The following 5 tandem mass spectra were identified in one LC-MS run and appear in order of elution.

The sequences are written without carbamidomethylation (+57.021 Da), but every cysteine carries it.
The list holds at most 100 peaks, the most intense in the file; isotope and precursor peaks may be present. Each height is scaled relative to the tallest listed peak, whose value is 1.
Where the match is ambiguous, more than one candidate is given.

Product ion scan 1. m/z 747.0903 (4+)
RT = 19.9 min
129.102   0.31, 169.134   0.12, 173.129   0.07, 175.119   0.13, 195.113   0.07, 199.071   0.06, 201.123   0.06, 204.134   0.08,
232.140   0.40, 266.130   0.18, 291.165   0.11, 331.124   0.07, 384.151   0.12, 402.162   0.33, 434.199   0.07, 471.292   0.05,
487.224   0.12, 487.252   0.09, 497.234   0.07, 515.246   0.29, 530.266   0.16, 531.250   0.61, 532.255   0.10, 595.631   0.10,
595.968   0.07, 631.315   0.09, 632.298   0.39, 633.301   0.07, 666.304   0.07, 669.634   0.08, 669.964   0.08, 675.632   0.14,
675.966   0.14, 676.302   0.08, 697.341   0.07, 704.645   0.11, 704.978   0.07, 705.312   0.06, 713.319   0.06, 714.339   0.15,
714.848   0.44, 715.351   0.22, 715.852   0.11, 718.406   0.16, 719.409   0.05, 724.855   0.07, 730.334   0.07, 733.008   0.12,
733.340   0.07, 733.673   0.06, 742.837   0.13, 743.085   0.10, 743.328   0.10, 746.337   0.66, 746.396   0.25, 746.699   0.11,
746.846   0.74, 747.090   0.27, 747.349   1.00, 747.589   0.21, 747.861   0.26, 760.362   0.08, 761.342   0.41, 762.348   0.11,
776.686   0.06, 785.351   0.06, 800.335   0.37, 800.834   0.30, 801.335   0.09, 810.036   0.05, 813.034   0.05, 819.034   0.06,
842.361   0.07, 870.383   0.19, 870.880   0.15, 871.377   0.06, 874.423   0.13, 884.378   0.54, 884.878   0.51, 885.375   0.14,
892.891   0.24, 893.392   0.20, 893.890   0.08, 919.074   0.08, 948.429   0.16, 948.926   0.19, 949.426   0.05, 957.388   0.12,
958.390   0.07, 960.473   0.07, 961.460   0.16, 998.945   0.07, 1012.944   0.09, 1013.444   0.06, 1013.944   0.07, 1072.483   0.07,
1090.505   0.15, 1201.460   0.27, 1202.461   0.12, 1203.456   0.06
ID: SRENPEEDEDQRNPAKESLETPSN(+0.98)GR
Confidence: near certain
Also possible: none
Taxon: Homo sapiens
Fragment annotation:
  173.13 SL-CO internal
  175.12 y1
  201.12 SL internal
  232.14 y2
  266.13 y5++
  434.20 y4
  487.22 b4
  531.25 y5
  532.26 y5 M+1
  595.63 y16+++
  595.97 y16+++ M+1
  632.30 y6
  633.30 y6 M+1
  675.63 b17+++
  675.97 b17+++ M+1
  676.30 b17+++ M+2
  704.65 b18+++
  704.98 b18+++ M+1
  705.31 b18+++ M+2
  713.32 b6
  742.84 prec-NH3++++
  743.09 prec-NH3++++ M+1
  743.33 y7-H2O
  747.09 prec++++
  761.34 y7
  762.35 y7 M+1
  785.35 b20+++
  800.34 b13++
  800.83 b13++ M+1
  801.34 b13++ M+2
  819.03 b21+++
  842.36 b7
  874.42 y8
  884.38 b15++
  884.88 b15++ M+1
  885.38 b15++ M+2
  948.43 b16++
  948.93 b16++ M+1
  949.43 b16++ M+2
  957.39 b8
  958.39 b8 M+1
  961.46 y9
  1012.94 b17++
  1013.44 b17++ M+1
  1013.94 b17++ M+2
  1072.48 y19++
  1090.51 y10
  1201.46 b10
  1202.46 b10 M+1
  1203.46 b10 M+2

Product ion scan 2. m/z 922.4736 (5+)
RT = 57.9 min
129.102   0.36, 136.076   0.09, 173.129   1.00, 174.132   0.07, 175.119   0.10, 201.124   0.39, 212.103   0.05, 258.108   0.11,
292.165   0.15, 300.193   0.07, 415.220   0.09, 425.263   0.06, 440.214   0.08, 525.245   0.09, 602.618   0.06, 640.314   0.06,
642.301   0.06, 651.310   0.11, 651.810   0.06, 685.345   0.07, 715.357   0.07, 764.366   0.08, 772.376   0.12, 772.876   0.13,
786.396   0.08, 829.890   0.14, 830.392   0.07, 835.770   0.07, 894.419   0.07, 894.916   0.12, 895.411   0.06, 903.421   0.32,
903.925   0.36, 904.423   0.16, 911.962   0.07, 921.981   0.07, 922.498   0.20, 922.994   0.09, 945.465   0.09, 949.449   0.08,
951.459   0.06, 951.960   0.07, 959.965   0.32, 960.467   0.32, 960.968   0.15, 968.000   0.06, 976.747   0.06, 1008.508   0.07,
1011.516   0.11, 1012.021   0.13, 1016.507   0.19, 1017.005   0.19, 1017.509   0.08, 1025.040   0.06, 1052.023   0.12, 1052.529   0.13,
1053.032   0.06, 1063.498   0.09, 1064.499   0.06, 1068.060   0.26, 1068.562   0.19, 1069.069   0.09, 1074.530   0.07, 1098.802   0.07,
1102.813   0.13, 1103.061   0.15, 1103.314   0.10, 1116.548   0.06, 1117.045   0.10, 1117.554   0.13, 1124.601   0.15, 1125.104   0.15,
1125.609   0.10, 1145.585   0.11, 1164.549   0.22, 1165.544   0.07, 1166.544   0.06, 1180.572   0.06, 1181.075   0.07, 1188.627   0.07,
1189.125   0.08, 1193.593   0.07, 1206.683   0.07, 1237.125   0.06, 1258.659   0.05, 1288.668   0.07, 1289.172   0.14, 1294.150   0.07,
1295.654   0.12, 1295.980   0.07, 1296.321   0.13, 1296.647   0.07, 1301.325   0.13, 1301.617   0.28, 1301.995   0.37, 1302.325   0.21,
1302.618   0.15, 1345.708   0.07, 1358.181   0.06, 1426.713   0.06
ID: SIVDYKPNLDLLEQQHQLIQEALIFDNKHTNYTMEHIR with an M+1 precursor
Confidence: very likely
Also possible: none
Taxon: Homo sapiens
Fragment annotation:
  136.08 Imm-Y
  173.13 a2
  174.13 a2 M+1
  175.12 y1
  201.12 b2
  212.10 PN internal
  258.11 EQ internal
  292.17 YK internal
  300.19 b3
  415.22 b4
  425.26 y3
  440.21 PNLD internal
  602.62 y14+++
  640.31 y15+++
  642.30 y10-H2O++
  651.31 y10++
  651.81 y10++ M+1
  685.35 y5
  715.36 y11++
  772.38 y12++
  772.88 y12++ M+1
  786.40 y6
  829.89 y13++
  830.39 y13++ M+1
  835.77 b21+++
  894.42 y14-H2O++
  894.92 y14-NH3++
  895.41 y14-NH3++ M+1
  903.42 y14++
  903.93 y14++ M+1
  904.42 y14++ M+2
  949.45 y7
  951.46 y15-NH3++
  951.96 y15-NH3++ M+1
  959.97 y15++
  960.47 y15++ M+1
  960.97 y15++ M+2
  1011.52 b17++
  1012.02 b17++ M+1
  1016.51 y16++
  1017.01 y16++ M+1
  1017.51 y16++ M+2
  1052.02 y17++
  1052.53 y17++ M+1
  1053.03 y17++ M+2
  1063.50 y8
  1064.50 y8 M+1
  1068.06 b18++
  1068.56 b18++ M+1
  1069.07 b18++ M+2
  1116.55 y18++
  1117.05 y18++ M+1
  1117.55 y18++ M+2
  1124.60 b19++
  1125.10 b19++ M+1
  1125.61 b19++ M+2
  1145.59 b10
  1164.55 y9
  1165.54 y9 M+1
  1166.54 y9 M+2
  1180.57 y19++
  1181.08 y19++ M+1
  1188.63 b20++
  1189.13 b20++ M+1
  1237.13 y20++
  1258.66 b11
  1288.67 b22++
  1289.17 b22++ M+1
  1301.33 y32+++
  1301.62 y10
  1302.62 y10 M+1

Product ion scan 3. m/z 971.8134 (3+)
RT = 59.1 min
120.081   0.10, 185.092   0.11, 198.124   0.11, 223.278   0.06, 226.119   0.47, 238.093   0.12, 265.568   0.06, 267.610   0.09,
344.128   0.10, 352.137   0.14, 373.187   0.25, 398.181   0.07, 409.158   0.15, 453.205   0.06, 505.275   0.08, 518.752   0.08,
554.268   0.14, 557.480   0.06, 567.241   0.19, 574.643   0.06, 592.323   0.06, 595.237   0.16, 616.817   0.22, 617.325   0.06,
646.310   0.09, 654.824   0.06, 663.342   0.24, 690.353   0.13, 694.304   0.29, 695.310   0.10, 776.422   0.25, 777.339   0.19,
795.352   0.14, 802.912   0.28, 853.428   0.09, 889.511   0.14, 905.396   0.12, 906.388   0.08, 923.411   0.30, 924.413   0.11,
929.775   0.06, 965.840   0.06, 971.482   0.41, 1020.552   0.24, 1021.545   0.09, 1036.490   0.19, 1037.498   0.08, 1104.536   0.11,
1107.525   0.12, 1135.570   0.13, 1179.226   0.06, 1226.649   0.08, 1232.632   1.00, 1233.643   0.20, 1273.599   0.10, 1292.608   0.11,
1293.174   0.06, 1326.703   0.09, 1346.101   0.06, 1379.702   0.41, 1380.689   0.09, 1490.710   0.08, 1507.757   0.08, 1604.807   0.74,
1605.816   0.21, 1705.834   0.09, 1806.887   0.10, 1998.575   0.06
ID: (+43.01)-GHNGWVTQIATTPQFPDMILSASRDK
Confidence: near certain
Also possible: none
Taxon: Homo sapiens
Fragment annotation:
  120.08 Imm-F
  198.12 PQ-CO internal
  226.12 PQ internal
  238.09 b2
  344.13 PDM internal
  352.14 b3
  373.19 PQF internal
  398.18 b7++
  409.16 b4
  453.21 b8-H2O++
  505.28 y4
  518.75 b9++
  554.27 b10++
  567.24 a5
  595.24 b5
  616.82 y11++
  646.31 y6-NH3
  663.34 y6
  690.35 y12++
  694.30 b6
  695.31 b6 M+1
  776.42 y7
  777.34 b7-H2O
  795.35 b7
  802.91 y14++
  853.43 y15++
  889.51 y8
  905.40 b8-H2O
  906.39 b8-NH3
  923.41 b8
  924.41 b8 M+1
  1020.55 y9
  1036.49 b9
  1037.50 b9 M+1
  1107.53 b10
  1135.57 y10
  1232.63 y11
  1233.64 y11 M+1
  1292.61 b12-NH3
  1379.70 y12
  1490.71 y13-NH3
  1507.76 y13
  1604.81 y14
  1605.82 y14 M+1
  1705.83 y15
  1806.89 y16

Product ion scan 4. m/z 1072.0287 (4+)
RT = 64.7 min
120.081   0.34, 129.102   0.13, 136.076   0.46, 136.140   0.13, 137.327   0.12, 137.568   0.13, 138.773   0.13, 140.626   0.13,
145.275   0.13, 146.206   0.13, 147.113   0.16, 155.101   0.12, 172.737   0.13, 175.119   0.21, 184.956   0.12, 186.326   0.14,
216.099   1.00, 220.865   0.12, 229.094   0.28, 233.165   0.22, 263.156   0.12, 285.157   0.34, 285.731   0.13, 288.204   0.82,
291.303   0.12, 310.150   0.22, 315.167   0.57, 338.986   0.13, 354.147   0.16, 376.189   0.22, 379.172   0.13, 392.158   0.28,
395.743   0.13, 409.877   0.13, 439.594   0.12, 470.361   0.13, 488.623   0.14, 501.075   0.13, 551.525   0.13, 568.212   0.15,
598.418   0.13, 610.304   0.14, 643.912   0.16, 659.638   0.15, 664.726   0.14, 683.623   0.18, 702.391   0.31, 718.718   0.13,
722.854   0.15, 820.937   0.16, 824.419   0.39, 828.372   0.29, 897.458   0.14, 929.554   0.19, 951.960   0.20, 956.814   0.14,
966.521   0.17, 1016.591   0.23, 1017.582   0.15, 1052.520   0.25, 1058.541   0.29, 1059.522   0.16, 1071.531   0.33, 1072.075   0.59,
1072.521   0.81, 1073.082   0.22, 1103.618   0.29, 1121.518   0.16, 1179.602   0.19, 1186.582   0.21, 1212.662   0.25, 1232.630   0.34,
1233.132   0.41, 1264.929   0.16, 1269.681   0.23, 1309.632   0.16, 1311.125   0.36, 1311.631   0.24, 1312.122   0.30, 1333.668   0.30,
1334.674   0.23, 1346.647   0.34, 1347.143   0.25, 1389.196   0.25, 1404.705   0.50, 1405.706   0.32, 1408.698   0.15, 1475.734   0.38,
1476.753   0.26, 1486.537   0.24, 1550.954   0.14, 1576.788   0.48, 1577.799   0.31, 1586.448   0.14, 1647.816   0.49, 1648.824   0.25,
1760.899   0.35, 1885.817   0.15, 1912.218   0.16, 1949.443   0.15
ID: TNVANFPGHSGPITSIAFSENGYYLATAADDSSVKLWDLR
Confidence: very likely
Also possible: none
Taxon: Homo sapiens
Fragment annotation:
  120.08 Imm-F
  136.08 Imm-Y
  175.12 y1
  216.10 b2
  285.16 NVA internal
  288.20 y2
  315.17 b3
  379.17 PGHS internal
  702.39 y5
  824.42 y15++
  897.46 b18-H2O++
  929.55 y7
  1016.59 y8
  1103.62 y9
  1311.13 y23++
  1311.63 y23++ M+1
  1312.12 y23++ M+2
  1333.67 y11
  1334.67 y11 M+1
  1346.65 y24++
  1347.14 y24++ M+1
  1404.71 y12
  1405.71 y12 M+1
  1475.73 y13
  1576.79 y14
  1577.80 y14 M+1
  1647.82 y15
  1648.82 y15 M+1
  1760.90 y16

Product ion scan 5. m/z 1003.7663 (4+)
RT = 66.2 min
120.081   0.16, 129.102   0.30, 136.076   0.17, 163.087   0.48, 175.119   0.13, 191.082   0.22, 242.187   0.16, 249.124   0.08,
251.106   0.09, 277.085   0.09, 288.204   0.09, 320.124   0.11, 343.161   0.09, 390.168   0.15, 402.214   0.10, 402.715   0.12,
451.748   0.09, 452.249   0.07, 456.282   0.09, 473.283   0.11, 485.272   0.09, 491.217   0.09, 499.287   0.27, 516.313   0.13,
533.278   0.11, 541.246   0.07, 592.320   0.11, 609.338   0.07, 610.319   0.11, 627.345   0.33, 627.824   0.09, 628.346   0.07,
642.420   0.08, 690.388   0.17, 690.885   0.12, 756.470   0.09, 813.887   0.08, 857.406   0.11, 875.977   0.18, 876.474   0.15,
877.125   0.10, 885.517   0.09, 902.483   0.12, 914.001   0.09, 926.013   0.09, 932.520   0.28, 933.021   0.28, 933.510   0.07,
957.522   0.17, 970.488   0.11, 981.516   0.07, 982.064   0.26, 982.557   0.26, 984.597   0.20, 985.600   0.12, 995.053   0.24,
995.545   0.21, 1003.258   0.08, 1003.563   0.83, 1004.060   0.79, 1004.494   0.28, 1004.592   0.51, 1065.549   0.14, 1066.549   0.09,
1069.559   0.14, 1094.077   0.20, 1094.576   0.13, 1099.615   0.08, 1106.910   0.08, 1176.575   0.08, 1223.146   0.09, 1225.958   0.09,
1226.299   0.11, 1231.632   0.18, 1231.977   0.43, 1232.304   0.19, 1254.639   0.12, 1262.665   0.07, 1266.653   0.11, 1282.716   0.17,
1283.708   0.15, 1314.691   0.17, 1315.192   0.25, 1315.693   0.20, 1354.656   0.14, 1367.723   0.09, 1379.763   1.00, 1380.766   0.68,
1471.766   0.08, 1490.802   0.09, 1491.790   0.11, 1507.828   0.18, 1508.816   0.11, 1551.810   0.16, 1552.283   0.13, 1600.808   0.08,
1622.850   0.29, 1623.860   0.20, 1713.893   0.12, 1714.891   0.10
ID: (+43.01)-FEPPLFHPNVYPSGTVCLSILEEDKDWRPAITIK
Confidence: very likely
Also possible: none
Taxon: Homo sapiens
Fragment annotation:
  120.08 Imm-F
  129.10 y1-H2O
  136.08 Imm-Y
  163.09 a1
  191.08 b1
  242.19 y2-H2O
  320.12 b2
  343.16 PSGT internal
  592.32 PPLFH internal
  642.42 y6
  914.00 y15++
  957.52 y16++
  984.60 y8
  985.60 y8 M+1
  1094.08 y18++
  1094.58 y18++ M+1
  1099.62 y9
  1231.63 y32+++
  1231.98 y32+++ M+1
  1232.30 y32+++ M+2
  1314.69 y23++
  1315.19 y23++ M+1
  1315.69 y23++ M+2
  1471.77 y12
  1600.81 y13
  1713.89 y14
  1714.89 y14 M+1

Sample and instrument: The sample was prepared from Homo sapiens. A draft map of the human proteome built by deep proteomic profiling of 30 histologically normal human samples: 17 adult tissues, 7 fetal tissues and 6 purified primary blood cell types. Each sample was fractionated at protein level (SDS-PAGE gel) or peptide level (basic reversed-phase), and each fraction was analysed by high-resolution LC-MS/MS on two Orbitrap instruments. Recorded for this sample: clinical group: histologically normal; time: fetal; material: testis; extract: basic reversed-phase peptide fractionation; method: basic reversed-phase fractionation, LTQ Orbitrap Elite; fraction: 01. The proteins underwent trypsin digestion. Which fragmentation method? HCD.